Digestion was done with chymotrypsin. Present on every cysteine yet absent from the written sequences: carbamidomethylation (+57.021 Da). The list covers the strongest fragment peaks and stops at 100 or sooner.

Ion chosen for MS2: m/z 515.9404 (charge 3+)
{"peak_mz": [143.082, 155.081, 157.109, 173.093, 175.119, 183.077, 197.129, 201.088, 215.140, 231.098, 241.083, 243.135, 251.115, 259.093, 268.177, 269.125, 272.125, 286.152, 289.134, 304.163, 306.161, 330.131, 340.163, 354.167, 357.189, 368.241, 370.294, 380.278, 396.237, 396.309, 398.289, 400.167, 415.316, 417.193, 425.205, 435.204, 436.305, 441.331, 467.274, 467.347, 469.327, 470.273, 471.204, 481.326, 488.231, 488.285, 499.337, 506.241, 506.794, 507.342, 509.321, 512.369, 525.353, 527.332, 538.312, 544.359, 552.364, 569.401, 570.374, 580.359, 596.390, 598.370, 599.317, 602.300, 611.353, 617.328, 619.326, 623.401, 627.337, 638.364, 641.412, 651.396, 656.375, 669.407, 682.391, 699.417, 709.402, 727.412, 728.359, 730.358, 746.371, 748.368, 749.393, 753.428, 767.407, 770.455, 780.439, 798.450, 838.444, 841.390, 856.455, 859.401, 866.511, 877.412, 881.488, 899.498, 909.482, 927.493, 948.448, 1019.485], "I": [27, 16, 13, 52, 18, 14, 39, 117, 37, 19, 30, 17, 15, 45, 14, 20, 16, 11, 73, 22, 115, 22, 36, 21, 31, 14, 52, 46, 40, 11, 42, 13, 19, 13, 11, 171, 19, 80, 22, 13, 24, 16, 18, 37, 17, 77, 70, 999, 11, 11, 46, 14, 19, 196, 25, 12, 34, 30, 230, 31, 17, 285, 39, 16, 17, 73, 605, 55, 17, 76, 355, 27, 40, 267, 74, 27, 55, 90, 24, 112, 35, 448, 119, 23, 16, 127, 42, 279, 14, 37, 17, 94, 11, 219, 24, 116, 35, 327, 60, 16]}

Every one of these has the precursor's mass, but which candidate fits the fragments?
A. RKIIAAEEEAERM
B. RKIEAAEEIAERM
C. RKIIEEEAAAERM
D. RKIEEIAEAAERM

B, sequence RKIEAAEEIAERM. Matched b and y ions per candidate: 4 for A, 14 for B, 4 for C and 7 for D.

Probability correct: 0.99
Interpreted peaks: y4 at 506.241, y5 at 619.326, y6 at 748.368, a6 at 641.412, b8 at 927.493, b5 at 598.370, b7 at 798.450, b6 at 669.407, a5 at 570.374, y7 at 877.412, b4 at 527.332, y3 at 435.204, a7 at 770.455, internal EA at 201.088, a8 at 899.498, y2 at 306.161, y6-H2O at 730.358, y7-H2O at 859.401, y2-NH3 at 289.134, a4 at 499.337, y8 at 948.448, internal EA-CO at 173.093, a3 at 370.294, b3-H2O at 380.278, b4-H2O at 509.321, internal EE at 259.093, b7-H2O at 780.439, b3 at 398.289, internal IE-CO at 215.140, b8-H2O at 909.482, b5-H2O at 580.359, internal AER at 357.189, internal EE-H2O at 241.083, b6-H2O at 651.396, internal AA at 143.082, internal AEE at 330.131, internal EE-CO at 231.098, internal IE at 243.135, y4-H2O at 488.231, y5-NH3 at 602.300, y9 at 1019.485, internal EAA at 272.125, internal IAER at 470.273, internal EA-H2O at 183.077, b2-NH3 at 268.177, y3-H2O at 417.193, internal ER at 286.152